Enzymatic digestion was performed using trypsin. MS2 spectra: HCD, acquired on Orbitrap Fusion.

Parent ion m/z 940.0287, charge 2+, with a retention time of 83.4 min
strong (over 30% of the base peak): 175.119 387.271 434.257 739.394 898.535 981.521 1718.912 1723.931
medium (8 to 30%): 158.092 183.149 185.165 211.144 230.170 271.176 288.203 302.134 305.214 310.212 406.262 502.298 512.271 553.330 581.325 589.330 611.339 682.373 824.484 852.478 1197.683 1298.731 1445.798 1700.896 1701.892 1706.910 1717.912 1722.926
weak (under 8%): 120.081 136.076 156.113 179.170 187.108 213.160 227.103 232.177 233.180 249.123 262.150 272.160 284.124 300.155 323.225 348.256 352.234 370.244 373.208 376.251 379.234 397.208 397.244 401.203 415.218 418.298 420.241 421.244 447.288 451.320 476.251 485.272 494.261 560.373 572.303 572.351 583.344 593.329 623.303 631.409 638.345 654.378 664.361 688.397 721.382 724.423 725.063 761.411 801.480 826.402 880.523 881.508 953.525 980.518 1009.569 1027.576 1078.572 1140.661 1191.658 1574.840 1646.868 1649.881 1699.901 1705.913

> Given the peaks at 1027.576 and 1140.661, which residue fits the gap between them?
Subtraction gives 113.085, which matches the residue mass of leucine or isoleucine (L/I) (113.084).

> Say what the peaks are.
y1 +R at 175.119 | y2 +I at 288.203 | y3 +V at 387.271 | y4 +D at 502.298 | y5 +S at 589.330 | y6 +V at 688.397 | y7 +I at 801.480 | y8 +P at 898.535 | y9 +E at 1027.576 | y10 +L at 1140.661 | y11 +G at 1197.683 | y12 +T at 1298.731 | y13 +F at 1445.798 | b1 +(tmtpro)-E at 434.257 | b2 +F at 581.325 | b3 +T at 682.373 | b4 +G at 739.394 | b5 +L at 852.478 | b6 +E at 981.521 | b7 +P at 1078.572 | b8 +I at 1191.658 | y1-17 at 158.092 | y2-17 at 271.176 | y3-17 at 370.244 | y4-17 at 485.272 | y5-17 at 572.303 | y8-18 at 880.523 | y8-17 at 881.508 | y9-18 at 1009.569 | b3-18 at 664.361 | b4-18 at 721.382 | a1 at 406.262 | a2 at 553.330 | a3 at 654.378 | a5 at 824.484 | a6 at 953.525 | PI-28 internal at 183.149 | IV-28 internal at 185.165 | VS internal at 187.108 | PI internal at 211.144 | IV internal at 213.160 | EP internal at 227.103 | FT internal at 249.123 | TGL internal at 272.160 | VSD-18 internal at 284.124 | GLE internal at 300.155 | VSD internal at 302.134 | PIV internal at 310.212 | GLEP internal at 397.208 | PIVS internal at 397.244 | TGLE internal at 401.203 | IVSD internal at 415.218 | PIVSD internal at 512.271 | PIVSDV internal at 611.339 | Imm-F at 120.081 | tag ion at 305.214

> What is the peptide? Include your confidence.
(tmtpro)-EFTGLEPIVSDVIR
P(correct): 99%

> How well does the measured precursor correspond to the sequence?
Theory gives m/z 940.0284; the error is then +0.3 ppm.

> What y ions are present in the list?
y1, y2, y3, y4, y5, y6, y7, y8, y9, y10, y11, y12 and y13.